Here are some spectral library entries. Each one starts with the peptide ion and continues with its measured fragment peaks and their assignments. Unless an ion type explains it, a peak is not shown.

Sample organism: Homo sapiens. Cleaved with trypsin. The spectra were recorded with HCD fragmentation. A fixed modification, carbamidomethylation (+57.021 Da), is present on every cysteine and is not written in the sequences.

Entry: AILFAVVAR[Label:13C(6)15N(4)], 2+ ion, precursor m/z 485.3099
```
	120.081, int 3 (F immonium)
	143.118, int 2 (AV-CO internal)
	157.134, int 92 (a2)
	171.113, int 2 (AV internal)
	185.128, int 76 (b2)
	191.118, int 2 (FA-CO internal)
	199.181, int 5 (IL-CO internal)
	219.113, int 3 (FA internal)
	227.175, int 4 (IL internal)
	233.165, int 23 (LF-CO internal)
	256.165, int 5 (y2)
	261.160, int 11 (LF internal)
	270.182, int 2 (AVV internal)
	298.213, int 18 (b3)
	318.181, int 3 (FAV internal)
	332.197, int 7 (LFA internal)
	336.707, int 2 (y6^2)
	355.233, int 12 (y3)
	431.265, int 3 (LFAV internal)
	445.280, int 1 (b4)
	454.301, int 25 (y4)
	525.339, int 77 (y5)
	672.407, int 100 (y6)
	785.491, int 90 (b8)
```
Confidence: 99%

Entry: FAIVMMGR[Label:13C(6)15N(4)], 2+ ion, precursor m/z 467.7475
```
	120.081, int 46 (F immonium)
	185.128, int 9 (y1)
	185.165, int 16 (IV-CO internal)
	191.118, int 49 (a2)
	203.121, int 2 (VM-CO internal)
	213.160, int 8 (IV internal)
	219.113, int 56 (b2)
	231.116, int 3 (VM internal)
	235.092, int 2 (MM-CO internal)
	242.149, int 5 (y2)
	263.089, int 2 (MM internal)
	284.197, int 2 (AIV internal)
	302.152, int 2 (y5^2)
	332.197, int 11 (b3)
	344.202, int 2 (IVM internal)
	373.189, int 14 (y3)
	403.268, int 1 (a4)
	431.265, int 2 (b4)
	504.229, int 68 (y4)
	603.298, int 100 (y5)
	716.382, int 73 (y6)
	787.419, int 36 (y7)
```
Confidence: 99%